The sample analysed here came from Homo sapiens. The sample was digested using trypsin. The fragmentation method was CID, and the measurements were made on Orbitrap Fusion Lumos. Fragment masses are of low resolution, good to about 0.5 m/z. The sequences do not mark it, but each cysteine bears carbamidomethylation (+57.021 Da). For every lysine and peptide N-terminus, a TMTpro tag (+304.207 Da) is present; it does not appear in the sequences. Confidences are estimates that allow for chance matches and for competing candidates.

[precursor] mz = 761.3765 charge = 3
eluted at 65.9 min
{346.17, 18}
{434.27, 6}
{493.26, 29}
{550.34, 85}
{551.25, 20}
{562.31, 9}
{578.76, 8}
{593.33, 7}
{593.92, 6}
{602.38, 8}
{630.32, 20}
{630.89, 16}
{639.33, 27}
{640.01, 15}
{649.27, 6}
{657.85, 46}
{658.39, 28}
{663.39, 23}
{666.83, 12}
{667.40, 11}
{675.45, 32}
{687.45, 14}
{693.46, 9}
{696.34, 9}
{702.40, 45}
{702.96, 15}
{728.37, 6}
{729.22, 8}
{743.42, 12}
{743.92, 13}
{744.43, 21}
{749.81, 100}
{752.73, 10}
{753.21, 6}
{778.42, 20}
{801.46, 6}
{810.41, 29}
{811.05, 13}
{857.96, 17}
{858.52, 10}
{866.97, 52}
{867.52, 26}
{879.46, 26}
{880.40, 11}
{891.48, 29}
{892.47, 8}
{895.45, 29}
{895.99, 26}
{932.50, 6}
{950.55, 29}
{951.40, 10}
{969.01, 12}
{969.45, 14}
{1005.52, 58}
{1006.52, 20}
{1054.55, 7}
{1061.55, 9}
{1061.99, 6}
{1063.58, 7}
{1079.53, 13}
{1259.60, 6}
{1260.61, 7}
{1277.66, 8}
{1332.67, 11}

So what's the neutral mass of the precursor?
A neutral mass of 2281.108 Da follows from (m/z − 1.00728) × 3.

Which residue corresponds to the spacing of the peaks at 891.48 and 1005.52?
Measured gap 114.04 versus residue mass 114.04: a match to asparagine (N).

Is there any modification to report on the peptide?
Nope.

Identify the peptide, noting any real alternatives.
EQISENPTEATDIGFGNR (99%)

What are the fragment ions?
346.17 y3 +GNR, 493.26 y4 +F, 550.34 y5 +G, 663.39 y6 +I, 778.42 y7 +D, 879.46 y8 +T, 950.55 y9 +A, 1079.53 y10 +E, 1277.66 y12 +PT, 639.33 y12++, 696.34 y13++ +N, 434.27 b1 +E, 562.31 b2 +Q, 675.45 b3 +I, 891.48 b5 +SE, 1005.52 b6 +N, 1332.67 b9 +PTE, 666.83 b9++, 702.40 b10++ +A, 810.41 b12++ +TD, 866.97 b13++ +I, 895.45 b14++ +G, 969.01 b15++ +F, 1054.55 b17++ +GN, 932.50 y9-H2O, 1061.55 y10-H2O, 1259.60 y12-H2O, 1260.61 y12-NH3, 630.32 y12-H2O++, 687.45 y13-H2O++, 657.85 b9-H2O++, 693.46 b10-H2O++, 743.92 b11-H2O++, 801.46 b12-H2O++, 857.96 b13-H2O++, 551.25 y5 isotope, 880.40 y8 isotope, 892.47 b5 isotope, 951.40 y9 isotope, 1006.52 b6 isotope

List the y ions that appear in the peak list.
y3, y4, y5, y6, y7, y8, y9, y10, y12 and y13.

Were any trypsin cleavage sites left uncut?
No missed sites.

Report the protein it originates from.
Tyrosine-protein phosphatase non-receptor type 12 (PTPN12, Q05209), residues 748 to 765.

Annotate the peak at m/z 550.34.
You are looking at y5 at m/z 550.34, which corresponds to the last 5 residues (GFGNR), charge 1+.